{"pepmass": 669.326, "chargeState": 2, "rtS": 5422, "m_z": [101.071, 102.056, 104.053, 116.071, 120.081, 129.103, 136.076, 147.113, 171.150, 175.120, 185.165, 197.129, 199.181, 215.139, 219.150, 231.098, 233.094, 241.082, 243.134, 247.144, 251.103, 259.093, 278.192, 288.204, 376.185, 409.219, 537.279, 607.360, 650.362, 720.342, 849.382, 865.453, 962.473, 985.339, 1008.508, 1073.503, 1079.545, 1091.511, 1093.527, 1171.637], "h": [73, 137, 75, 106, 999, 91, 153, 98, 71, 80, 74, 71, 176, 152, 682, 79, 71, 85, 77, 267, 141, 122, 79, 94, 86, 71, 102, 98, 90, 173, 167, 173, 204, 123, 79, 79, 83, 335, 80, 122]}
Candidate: FVELESEEEVK (prob. 99%)
Modified residues: none
Theoretical neutral mass: 1336.6398 Da
Share of listed intensity explained: 63%
Bond coverage: 5 of 10
Protein match: Heterogeneous nuclear ribonucleoprotein H2 (HNRNPH2, P55795)
Residues: 58-68
Protein's organism: Homo sapiens
Observed mass: 1336.637 Da
What each peak is: immonium E 102.056; immonium F 120.081; y1-H2O 129.103; y1 147.113; int. EL-CO 215.139; a2 219.150; int. EE-CO 231.098; int. EE-H2O 241.082; int. EL 243.134; b2 247.144; int. EE 259.093; b3 376.185; y6 720.342; y7 849.382; y8 962.473; y9-H2O 1073.503; y9 1091.511

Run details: Taxon: Homo sapiens. The sample: material: cultured cells; method: SILAC triplex (light, medium, heavy), Q Exactive HCD DDA; mixed cell types: embryonic stem cells, embryonic stem cell-derived MSC, bone marrow-derived MSC; extract: chromatin-bound protein fraction; fraction: 1. How were the ions fragmented? By HCD.